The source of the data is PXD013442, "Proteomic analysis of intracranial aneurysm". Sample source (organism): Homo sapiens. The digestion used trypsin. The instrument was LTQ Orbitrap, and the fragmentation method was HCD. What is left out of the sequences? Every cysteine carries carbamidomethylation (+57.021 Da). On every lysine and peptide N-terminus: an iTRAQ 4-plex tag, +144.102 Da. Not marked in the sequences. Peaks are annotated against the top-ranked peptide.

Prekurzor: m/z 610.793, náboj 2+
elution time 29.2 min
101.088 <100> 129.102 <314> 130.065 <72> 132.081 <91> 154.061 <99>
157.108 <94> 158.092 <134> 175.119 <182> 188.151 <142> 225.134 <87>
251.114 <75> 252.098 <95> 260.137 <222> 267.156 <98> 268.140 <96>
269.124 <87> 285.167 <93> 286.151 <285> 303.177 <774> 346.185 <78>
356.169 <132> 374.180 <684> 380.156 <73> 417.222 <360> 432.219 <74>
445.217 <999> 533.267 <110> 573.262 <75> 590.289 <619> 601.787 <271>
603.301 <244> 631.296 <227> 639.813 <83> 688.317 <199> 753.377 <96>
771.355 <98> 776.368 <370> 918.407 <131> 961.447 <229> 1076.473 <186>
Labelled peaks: {"175.119": "y1 +R", "303.177": "y2 +Q", "432.219": "y3 +E", "533.267": "y4 +T", "590.289": "y5 +G", "776.368": "y6 +W", "961.447": "y9 +GGA", "260.137": "b1 +D", "374.180": "b3 +GG", "445.217": "b4 +A", "631.296": "b5 +W", "688.317": "b6 +G", "918.407": "b8 +TE", "157.108": "y1-H2O", "158.092": "y1-NH3", "285.167": "y2-H2O", "286.151": "y2-NH3", "573.262": "y5-NH3", "356.169": "b3-H2O", "771.355": "b7-H2O", "346.185": "a3", "417.222": "a4", "603.301": "a5", "601.787": "precursor-H2O 2+"}
Match: DGGAWGTEQR (prob. 99%)
PTMs: only the fixed ones
Formula: C48[13C]3H77N16[15N]O18
Calculated monoisotopic mass: 1219.5703 Da
Matched intensity: 79%
Bond coverage: 8 of 9
Protein's organism: Homo sapiens
Precursor neutral mass: 1219.571 Da
Residues whose order the peaks leave open: none